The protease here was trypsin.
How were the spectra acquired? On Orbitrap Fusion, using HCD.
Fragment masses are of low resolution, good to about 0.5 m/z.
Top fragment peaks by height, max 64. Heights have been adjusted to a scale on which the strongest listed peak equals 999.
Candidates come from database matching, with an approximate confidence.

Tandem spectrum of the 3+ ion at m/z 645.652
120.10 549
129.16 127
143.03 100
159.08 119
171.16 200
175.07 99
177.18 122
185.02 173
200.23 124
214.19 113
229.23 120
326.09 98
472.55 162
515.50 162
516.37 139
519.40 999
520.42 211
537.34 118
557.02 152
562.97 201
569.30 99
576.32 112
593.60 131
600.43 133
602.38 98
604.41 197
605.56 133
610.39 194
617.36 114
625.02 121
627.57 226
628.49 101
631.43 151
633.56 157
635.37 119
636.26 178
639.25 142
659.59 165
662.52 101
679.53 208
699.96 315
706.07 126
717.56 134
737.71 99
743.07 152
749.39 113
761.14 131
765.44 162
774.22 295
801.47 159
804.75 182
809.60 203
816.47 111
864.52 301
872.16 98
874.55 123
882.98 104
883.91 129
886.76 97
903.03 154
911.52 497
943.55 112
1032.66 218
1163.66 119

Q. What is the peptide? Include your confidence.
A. LGFAFHVNGQDTEPGFAK 99%

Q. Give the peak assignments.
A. y5 519.40, y7 749.39, y8 864.52, y11 1163.66, y14++ 774.22, y15++ 809.60, y16++ 882.98, y17++ 911.52, b2 171.16, b9 943.55, b9++ 472.55, y1-H2O 129.16, y2-H2O 200.23, y6-NH3 631.43, b13-H2O++ or y13++ 699.96, Imm-F 120.10, y5 13C 520.42

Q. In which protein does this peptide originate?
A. DUF3828 domain-containing protein (BK022_18290, A0A1S1P1J8), residues 67 to 84; number of other genes with the same peptide: 1.

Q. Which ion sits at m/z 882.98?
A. m/z 882.98, ion y16++, the last 16 residues (FAFHVNGQDTEPGFAK), charge 2+.

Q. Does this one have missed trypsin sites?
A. Count: 0.

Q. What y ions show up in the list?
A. y5, y7, y8, y11, y14, y15, y16 and y17.